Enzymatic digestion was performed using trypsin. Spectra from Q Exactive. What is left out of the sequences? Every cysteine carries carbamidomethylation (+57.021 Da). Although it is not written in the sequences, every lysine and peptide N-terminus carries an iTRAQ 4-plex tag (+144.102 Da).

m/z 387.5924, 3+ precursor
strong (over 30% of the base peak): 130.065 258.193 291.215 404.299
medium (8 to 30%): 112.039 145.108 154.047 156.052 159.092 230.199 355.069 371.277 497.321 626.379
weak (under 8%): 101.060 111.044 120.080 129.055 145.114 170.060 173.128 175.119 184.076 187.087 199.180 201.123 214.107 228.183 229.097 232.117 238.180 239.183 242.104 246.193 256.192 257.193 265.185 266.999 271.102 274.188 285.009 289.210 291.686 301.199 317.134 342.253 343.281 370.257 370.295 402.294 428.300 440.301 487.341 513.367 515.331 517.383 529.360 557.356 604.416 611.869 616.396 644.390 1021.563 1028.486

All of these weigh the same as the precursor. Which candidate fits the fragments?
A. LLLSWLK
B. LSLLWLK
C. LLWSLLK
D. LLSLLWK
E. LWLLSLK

LLWSLLK, choice C. For the b and y ions, the match counts are 4 for A, 3 for B, 8 for C, 3 for D and 5 for E.

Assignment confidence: confident, 99%
Peak assignments: 291.215 = y1 +K, 404.299 = y2 +L, 517.383 = y3 +L, 604.416 = y4 +S, 258.193 = b1 +L, 371.277 = b2 +L, 557.356 = b3 +W, 644.390 = b4 +S, 274.188 = y1-NH3, 626.379 = b4-H2O, 230.199 = a1, 343.281 = a2, 529.360 = a3, 616.396 = a4, 173.128 = internal-SL-CO, 201.123 = internal-SL, 159.092 = Imm-W, 145.108 = intact tag